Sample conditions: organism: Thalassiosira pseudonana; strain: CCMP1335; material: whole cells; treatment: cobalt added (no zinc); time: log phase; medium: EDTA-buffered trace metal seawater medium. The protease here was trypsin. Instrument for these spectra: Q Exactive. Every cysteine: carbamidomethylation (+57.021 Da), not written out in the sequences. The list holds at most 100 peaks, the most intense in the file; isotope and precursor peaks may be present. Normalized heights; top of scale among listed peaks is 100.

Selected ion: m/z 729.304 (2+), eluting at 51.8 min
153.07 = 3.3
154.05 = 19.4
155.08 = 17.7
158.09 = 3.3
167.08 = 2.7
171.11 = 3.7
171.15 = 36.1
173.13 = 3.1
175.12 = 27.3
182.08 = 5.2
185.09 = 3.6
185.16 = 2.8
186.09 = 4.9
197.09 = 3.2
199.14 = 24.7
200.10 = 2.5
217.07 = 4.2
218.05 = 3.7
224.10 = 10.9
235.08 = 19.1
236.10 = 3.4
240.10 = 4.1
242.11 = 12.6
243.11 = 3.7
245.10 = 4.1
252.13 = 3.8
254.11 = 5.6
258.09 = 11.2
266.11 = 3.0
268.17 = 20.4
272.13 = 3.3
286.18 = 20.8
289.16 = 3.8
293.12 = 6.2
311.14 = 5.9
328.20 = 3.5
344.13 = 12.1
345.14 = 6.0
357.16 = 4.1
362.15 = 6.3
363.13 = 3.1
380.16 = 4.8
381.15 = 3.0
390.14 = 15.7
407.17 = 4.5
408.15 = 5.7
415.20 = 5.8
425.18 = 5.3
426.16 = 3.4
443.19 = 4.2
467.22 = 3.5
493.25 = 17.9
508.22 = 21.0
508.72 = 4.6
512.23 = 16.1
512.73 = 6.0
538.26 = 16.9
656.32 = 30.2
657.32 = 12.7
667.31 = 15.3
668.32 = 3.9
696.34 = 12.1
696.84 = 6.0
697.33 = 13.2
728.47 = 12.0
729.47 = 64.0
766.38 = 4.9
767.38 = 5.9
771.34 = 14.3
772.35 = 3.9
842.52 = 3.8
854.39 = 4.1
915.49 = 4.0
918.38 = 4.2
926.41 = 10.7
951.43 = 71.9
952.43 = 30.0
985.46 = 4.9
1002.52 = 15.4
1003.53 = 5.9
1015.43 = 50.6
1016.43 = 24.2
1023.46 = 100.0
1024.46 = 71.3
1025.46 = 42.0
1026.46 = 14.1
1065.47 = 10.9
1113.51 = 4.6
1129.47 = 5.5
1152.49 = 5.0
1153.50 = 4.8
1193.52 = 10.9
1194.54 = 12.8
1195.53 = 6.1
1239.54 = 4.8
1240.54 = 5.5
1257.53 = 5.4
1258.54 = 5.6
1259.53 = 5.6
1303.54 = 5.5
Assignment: GPSSNPM[Oxidation]DYGFNR
Estimated confidence: probable
Other possibilities: none close
Modifications: oxidation on M7
Theoretical neutral mass: 1456.6041 Da
Observed mass: 1456.593 Da
Order not fixed by the main ion series: G1-P2, G10-F11
Peaks accounted for: 175.12 (y1) | 289.16 (y2) | 493.25 (y4) | 656.32 (y5) | 771.34 (y6) | 918.38 (y7) | 1015.43 (y8) | 508.22 (y8 2+) | 1129.47 (y9) | 1303.54 (y11) | 155.08 (b2) | 242.11 (b3) | 443.19 (b5) | 158.09 (y1-NH3) | 951.43 (y8-CH4SO) | 1065.47 (y9-CH4SO) | 1239.54 (y11-CH4SO) | 224.10 (b3-H2O) | 311.14 (b4-H2O) | 425.18 (b5-H2O) | 426.16 (b5-NH3) | 508.72 (y8 2+ isotope) | 657.32 (y5 isotope) | 772.35 (y6 isotope) | 952.43 (y8-CH4SO isotope) | 1016.43 (y8 isotope) | 1240.54 (y11-CH4SO isotope)
Probably mixed in: VVSM[Oxidation]PCVEAYER, charge 2, m/z 728.33; its peaks: 199.14 (b2) | 286.18 (b3) | 467.22 (y3) | 538.26 (y4) | 667.31 (y5) | 766.38 (y6) | 926.41 (y7) | 1023.46 (y8) | 1257.53 (y10)